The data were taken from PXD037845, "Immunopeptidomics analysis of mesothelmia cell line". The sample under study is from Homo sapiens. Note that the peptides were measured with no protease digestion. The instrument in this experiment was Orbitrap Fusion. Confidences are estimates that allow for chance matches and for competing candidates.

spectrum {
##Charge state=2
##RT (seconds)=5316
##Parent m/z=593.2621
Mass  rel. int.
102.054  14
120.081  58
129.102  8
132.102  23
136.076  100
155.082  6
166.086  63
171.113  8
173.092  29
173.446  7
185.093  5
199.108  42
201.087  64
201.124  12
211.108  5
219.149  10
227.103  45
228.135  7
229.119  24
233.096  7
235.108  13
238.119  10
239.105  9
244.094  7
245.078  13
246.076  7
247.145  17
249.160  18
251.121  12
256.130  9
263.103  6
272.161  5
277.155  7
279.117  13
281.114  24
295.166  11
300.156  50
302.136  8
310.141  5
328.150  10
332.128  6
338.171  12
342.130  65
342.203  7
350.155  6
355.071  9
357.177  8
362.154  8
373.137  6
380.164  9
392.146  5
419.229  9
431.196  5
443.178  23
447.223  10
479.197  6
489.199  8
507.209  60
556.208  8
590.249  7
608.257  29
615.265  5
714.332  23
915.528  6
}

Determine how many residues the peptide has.
Peptide length = 10 residues.

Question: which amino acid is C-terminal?
F, that is, phenylalanine.

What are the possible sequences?
AEVFMTPEDF
Estimated confidence: very high
Close rivals: nothing close

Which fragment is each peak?
* 166.086 = y1
* 281.114 = y2
* 507.209 = y4
* 608.257 = y5
* 201.087 = b2
* 300.156 = b3
* 447.223 = b4
* 263.103 = y2-H2O
* 392.146 = y3-H2O
* 489.199 = y4-H2O
* 590.249 = y5-H2O
* 173.092 = a2
* 272.161 = a3
* 419.229 = a4
* 310.141 = internal TPE-H2O
* 328.150 = internal TPE
* 342.130 = internal PED
* 362.154 = internal FMT-H2O
* 380.164 = internal FMT
* 443.178 = internal TPED
* 102.054 = imm E
* 120.081 = imm F

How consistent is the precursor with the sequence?
The error is +3.1 ppm, given a calculated m/z of 593.2603.

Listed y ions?
y1, y2, y4 and y5.